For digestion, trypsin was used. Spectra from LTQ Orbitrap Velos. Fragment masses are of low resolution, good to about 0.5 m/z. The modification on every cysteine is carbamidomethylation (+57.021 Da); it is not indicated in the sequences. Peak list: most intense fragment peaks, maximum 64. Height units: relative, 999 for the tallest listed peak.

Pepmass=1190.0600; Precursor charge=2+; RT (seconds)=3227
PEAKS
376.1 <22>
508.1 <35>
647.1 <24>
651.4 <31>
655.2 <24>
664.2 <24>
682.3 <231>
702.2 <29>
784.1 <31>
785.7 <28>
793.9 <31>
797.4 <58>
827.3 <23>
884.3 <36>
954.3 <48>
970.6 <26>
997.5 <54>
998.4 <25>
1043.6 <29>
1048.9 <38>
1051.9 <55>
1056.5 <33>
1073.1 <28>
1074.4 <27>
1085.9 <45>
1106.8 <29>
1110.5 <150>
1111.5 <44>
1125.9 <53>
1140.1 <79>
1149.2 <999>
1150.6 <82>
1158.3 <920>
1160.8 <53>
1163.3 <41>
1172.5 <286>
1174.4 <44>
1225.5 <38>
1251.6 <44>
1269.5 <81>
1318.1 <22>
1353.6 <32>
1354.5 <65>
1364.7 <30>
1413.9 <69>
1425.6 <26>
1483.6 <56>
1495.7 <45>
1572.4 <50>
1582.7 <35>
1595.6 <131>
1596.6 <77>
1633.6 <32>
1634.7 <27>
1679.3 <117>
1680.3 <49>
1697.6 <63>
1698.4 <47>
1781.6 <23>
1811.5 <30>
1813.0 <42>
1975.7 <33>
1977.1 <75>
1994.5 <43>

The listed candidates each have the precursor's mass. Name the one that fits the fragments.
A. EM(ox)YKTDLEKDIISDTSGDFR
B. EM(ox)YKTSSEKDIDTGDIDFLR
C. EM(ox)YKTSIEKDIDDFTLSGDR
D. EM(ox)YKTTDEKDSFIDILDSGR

EM(ox)YKTDLEKDIISDTSGDFR (A).

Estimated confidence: high
Peak annotations: 651.4 [b5-H2O], 664.2 [y6-H2O], 682.3 [y6], 784.1 [b6], 797.4 [y7], 884.3 [y8], 970.6 [y17++], 997.5 [y9], 1110.5 [y10], 1111.5 [y10 isotope], 1225.5 [y11], 1251.6 [b10-H2O], 1269.5 [b10], 1353.6 [y12], 1364.7 [b11-H2O], 1495.7 [b12], 1582.7 [b13], 1595.6 [y14], 1596.6 [y14 isotope], 1697.6 [b14], 1698.4 [b14 isotope], 1781.6 [b15-NH3]